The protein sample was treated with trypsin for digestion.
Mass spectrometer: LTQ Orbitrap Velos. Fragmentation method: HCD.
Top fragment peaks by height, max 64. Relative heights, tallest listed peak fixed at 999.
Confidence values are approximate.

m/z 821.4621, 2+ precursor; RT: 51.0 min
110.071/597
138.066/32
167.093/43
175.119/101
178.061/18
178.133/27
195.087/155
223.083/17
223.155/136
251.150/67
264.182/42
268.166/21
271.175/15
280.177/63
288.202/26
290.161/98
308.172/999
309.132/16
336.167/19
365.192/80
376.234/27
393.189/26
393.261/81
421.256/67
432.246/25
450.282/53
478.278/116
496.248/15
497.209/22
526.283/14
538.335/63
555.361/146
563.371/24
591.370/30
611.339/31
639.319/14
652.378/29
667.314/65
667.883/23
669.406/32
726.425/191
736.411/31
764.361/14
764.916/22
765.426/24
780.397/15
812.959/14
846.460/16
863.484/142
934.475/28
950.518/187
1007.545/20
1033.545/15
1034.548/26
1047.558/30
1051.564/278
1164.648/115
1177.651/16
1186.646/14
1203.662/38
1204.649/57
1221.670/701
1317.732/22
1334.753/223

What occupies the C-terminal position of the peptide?
R, arginine.

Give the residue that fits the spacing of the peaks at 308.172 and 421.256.
Taking the difference yields 113.084, in agreement with leucine or isoleucine (L/I), residue mass 113.084.

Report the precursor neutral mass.
Taking the proton mass 1.00728 off the m/z and then multiplying by 2 gives 1640.910 Da.

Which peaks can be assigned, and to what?
b3 = 308.172; y12 = 1221.670; immonium H = 110.071; y10 = 1051.564; y13 = 1334.753; y7 = 726.425; y9 = 950.518; internal GH = 195.087; y5 = 555.361; y8 = 863.484; internal HI-CO = 223.155; b5 = 478.278; y11 = 1164.648; y1 = 175.119; b3-H2O = 290.161; a4 = 393.261; internal GHIG = 365.192; internal HI = 251.150; b4 = 421.256; a3 = 280.177; y5-NH3 = 538.335; y12-NH3 = 1204.649; a5 = 450.282; internal GH-CO = 167.093; y12-H2O = 1203.662; y6 = 669.406; y12(2+) = 611.339; y14(2+) = 736.411; y6-NH3 = 652.378; y2 = 288.202; y8(2+) = 432.246; y13(2+) = 667.883; y15(2+) = 764.916; y13-NH3 = 1317.732; internal PGL = 268.166; internal HGN = 309.132; y8-NH3 = 846.460; y2-NH3 = 271.175; y10-H2O = 1033.545; y10(2+) = 526.283

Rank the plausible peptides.
IGHIGLTSHGNPGLIR
Confidence: firm, 99%

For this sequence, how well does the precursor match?
-0.9 ppm, based on a calculated m/z of 821.4628.

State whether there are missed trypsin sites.
Missed sites: 0.